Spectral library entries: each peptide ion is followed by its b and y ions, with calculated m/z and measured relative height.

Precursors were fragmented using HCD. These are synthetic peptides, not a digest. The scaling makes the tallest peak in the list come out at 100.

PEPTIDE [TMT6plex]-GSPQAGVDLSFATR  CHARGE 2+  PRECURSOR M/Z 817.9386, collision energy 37
moz = 175.1190 y = 40 assignment = y1+
moz = 276.1666 y = 6 assignment = y2+
moz = 287.1917 y = 32 assignment = b1+
moz = 374.2237 y = 56 assignment = b2+
moz = 494.2722 y = 7 assignment = y4+
moz = 581.3042 y = 10 assignment = y5+
moz = 599.3350 y = 31 assignment = b4+
moz = 631.3304 y = 2 assignment = y12++
moz = 670.3721 y = 18 assignment = b5+
moz = 694.3882 y = 100 assignment = y6+
moz = 727.3936 y = 26 assignment = b6+
moz = 809.4152 y = 23 assignment = y7+
moz = 826.4620 y = 13 assignment = b7+
moz = 908.4836 y = 3 assignment = y8+
moz = 941.4890 y = 52 assignment = b8+
moz = 965.5051 y = 17 assignment = y9+
moz = 1036.5422 y = 17 assignment = y10+
moz = 1054.5730 y = 7 assignment = b9+
moz = 1141.6051 y = 8 assignment = b10+
moz = 1164.6007 y = 4 assignment = y11+
moz = 1261.6536 y = 34 assignment = y12+
moz = 1288.6735 y = 3 assignment = b11+
moz = 1348.6855 y = 6 assignment = y13+
moz = 1359.7106 y = 3 assignment = b12+

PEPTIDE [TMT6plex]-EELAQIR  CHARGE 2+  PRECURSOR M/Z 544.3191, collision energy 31
moz = 175.1190 y = 61 assignment = y1+
moz = 288.2030 y = 5 assignment = y2+
moz = 359.2128 y = 19 assignment = b1+
moz = 416.2616 y = 3 assignment = y3+
moz = 487.2987 y = 7 assignment = y4+
moz = 488.2554 y = 33 assignment = b2+
moz = 600.3828 y = 29 assignment = y5+
moz = 601.3395 y = 34 assignment = b3+
moz = 672.3766 y = 52 assignment = b4+
moz = 729.4254 y = 30 assignment = y6+
moz = 800.4351 y = 100 assignment = b5+
moz = 913.5192 y = 35 assignment = b6+

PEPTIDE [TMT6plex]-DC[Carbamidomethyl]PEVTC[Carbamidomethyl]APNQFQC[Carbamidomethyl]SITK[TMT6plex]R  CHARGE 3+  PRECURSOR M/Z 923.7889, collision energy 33
moz = 175.1190 y = 49 assignment = y1+
moz = 266.6920 y = 5 assignment = y2++
moz = 345.1971 y = 75 assignment = b1+
moz = 373.7579 y = 6 assignment = y4++
moz = 417.2740 y = 9 assignment = y5++
moz = 497.2893 y = 10 assignment = y6++
moz = 505.2278 y = 91 assignment = b2+
moz = 532.3768 y = 6 assignment = y2+
moz = 561.3185 y = 11 assignment = y7++
moz = 602.2806 y = 7 assignment = b3+
moz = 633.4245 y = 18 assignment = y3+
moz = 634.8528 y = 19 assignment = y8++
moz = 698.8821 y = 13 assignment = y9++
moz = 731.3232 y = 100 assignment = b4+
moz = 746.5086 y = 9 assignment = y4+
moz = 804.4299 y = 73 assignment = y11++
moz = 830.3916 y = 78 assignment = b5+
moz = 833.5406 y = 19 assignment = y5+
moz = 839.9485 y = 26 assignment = y12++
moz = 919.9638 y = 23 assignment = y13++
moz = 931.4393 y = 49 assignment = b6+
moz = 970.4876 y = 29 assignment = y14++
moz = 993.5713 y = 35 assignment = y6+
moz = 1020.0219 y = 12 assignment = y15++
moz = 1084.5431 y = 7 assignment = y16++
moz = 1091.4698 y = 59 assignment = b7+
moz = 1121.6299 y = 40 assignment = y7+
moz = 1133.0695 y = 34 assignment = y17++
moz = 1162.5070 y = 90 assignment = b8+
moz = 1213.0848 y = 21 assignment = y18++
moz = 1268.6982 y = 46 assignment = y8+
moz = 1298.1239 y = 20 assignment = b18++
moz = 1373.6027 y = 9 assignment = b10+
moz = 1396.7568 y = 15 assignment = y9+
moz = 1501.6613 y = 7 assignment = b11+
moz = 1510.7998 y = 13 assignment = y10+
moz = 1607.8525 y = 58 assignment = y11+
moz = 1678.8896 y = 12 assignment = y12+
moz = 1838.9203 y = 10 assignment = y13+

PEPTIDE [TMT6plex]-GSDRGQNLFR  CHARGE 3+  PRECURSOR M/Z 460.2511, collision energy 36
moz = 175.1190 y = 90 assignment = y1+
moz = 287.1917 y = 7 assignment = b1+
moz = 322.1874 y = 26 assignment = y2+
moz = 323.1795 y = 22 assignment = b4++
moz = 351.6902 y = 5 assignment = b5++
moz = 374.2237 y = 14 assignment = b2+
moz = 415.7195 y = 15 assignment = b6++
moz = 435.2714 y = 17 assignment = y3+
moz = 445.7514 y = 47 assignment = y7++
moz = 472.7410 y = 100 assignment = b7++
moz = 489.2506 y = 52 assignment = b3+
moz = 503.2649 y = 2 assignment = y8++
moz = 529.2830 y = 46 assignment = b8++
moz = 546.7809 y = 4 assignment = y9++
moz = 549.3143 y = 33 assignment = y4+
moz = 602.8173 y = 41 assignment = b9++
moz = 677.3729 y = 9 assignment = y5+
moz = 702.3732 y = 9 assignment = b5+
moz = 734.3944 y = 41 assignment = y6+
moz = 944.4747 y = 4 assignment = b7+
moz = 1057.5588 y = 2 assignment = b8+

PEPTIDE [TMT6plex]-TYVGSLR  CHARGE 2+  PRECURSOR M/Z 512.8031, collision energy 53
moz = 175.1190 y = 100 assignment = y1+
moz = 288.2030 y = 10 assignment = y2+
moz = 331.2179 y = 97 assignment = b1+
moz = 375.2350 y = 3 assignment = y3+
moz = 432.2565 y = 6 assignment = y4+
moz = 494.2812 y = 82 assignment = b2+
moz = 531.3250 y = 6 assignment = y5+
moz = 593.3496 y = 20 assignment = b3+
moz = 650.3711 y = 20 assignment = b4+
moz = 694.3882 y = 3 assignment = y6+

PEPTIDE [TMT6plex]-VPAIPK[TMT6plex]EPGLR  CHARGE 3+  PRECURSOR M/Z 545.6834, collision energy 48
moz = 175.1190 y = 50 assignment = y1+
moz = 288.2030 y = 3 assignment = y2+
moz = 329.2386 y = 88 assignment = b1+
moz = 345.2245 y = 2 assignment = y3+
moz = 442.2773 y = 100 assignment = y4+
moz = 497.3285 y = 45 assignment = b3+
moz = 513.3189 y = 25 assignment = y7++
moz = 532.8652 y = 3 assignment = b6++
moz = 569.8609 y = 7 assignment = y8++
moz = 571.3198 y = 5 assignment = y5+
moz = 597.3865 y = 5 assignment = b7++
moz = 605.3795 y = 4 assignment = y9++
moz = 610.4125 y = 11 assignment = b4+
moz = 653.9059 y = 25 assignment = y10++
moz = 674.4236 y = 2 assignment = b9++
moz = 928.5778 y = 2 assignment = y6+
moz = 1025.6305 y = 26 assignment = y7+
moz = 1209.7517 y = 3 assignment = y9+
moz = 1306.8044 y = 3 assignment = y10+

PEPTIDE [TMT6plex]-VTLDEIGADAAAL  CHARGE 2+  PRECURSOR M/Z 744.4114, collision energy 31
moz = 132.1019 y = 6 assignment = y1+
moz = 203.1390 y = 11 assignment = y2+
moz = 274.1761 y = 2 assignment = y3+
moz = 329.2386 y = 4 assignment = b1+
moz = 430.2863 y = 2 assignment = b2+
moz = 543.3704 y = 9 assignment = b3+
moz = 658.3973 y = 18 assignment = b4+
moz = 787.4399 y = 100 assignment = b5+
moz = 900.5240 y = 52 assignment = b6+
moz = 957.5454 y = 20 assignment = b7+
moz = 1028.5825 y = 10 assignment = b8+
moz = 1143.6095 y = 16 assignment = b9+
moz = 1214.6466 y = 8 assignment = b10+
moz = 1285.6837 y = 5 assignment = b11+

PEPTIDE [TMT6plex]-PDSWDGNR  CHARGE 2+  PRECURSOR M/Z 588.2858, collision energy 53
moz = 175.1190 y = 97 assignment = y1+
moz = 289.1619 y = 4 assignment = y2+
moz = 346.1833 y = 100 assignment = y3+
moz = 442.2499 y = 63 assignment = b2+
moz = 461.2103 y = 5 assignment = y4+
moz = 529.2819 y = 23 assignment = b3+
moz = 647.2896 y = 2 assignment = y5+
moz = 715.3613 y = 2 assignment = b4+
moz = 734.3217 y = 10 assignment = y6+
moz = 830.3882 y = 3 assignment = b5+
moz = 849.3486 y = 2 assignment = y7+

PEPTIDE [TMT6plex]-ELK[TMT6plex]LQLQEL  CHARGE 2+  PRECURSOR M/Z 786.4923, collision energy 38
moz = 132.1019 y = 4 assignment = y1+
moz = 261.1445 y = 1 assignment = y2+
moz = 359.2128 y = 17 assignment = b1+
moz = 389.2031 y = 2 assignment = y3+
moz = 471.8231 y = 20 assignment = b4++
moz = 472.2969 y = 8 assignment = b2+
moz = 535.8524 y = 100 assignment = b5++
moz = 592.3943 y = 49 assignment = b6++
moz = 656.4236 y = 66 assignment = b7++
moz = 720.9449 y = 40 assignment = b8++
moz = 829.5547 y = 8 assignment = b3+
moz = 942.6389 y = 6 assignment = b4+
moz = 1070.6974 y = 9 assignment = b5+
moz = 1100.6876 y = 3 assignment = y7+
moz = 1183.7815 y = 4 assignment = b6+
moz = 1213.7717 y = 4 assignment = y8+
moz = 1311.8401 y = 1 assignment = b7+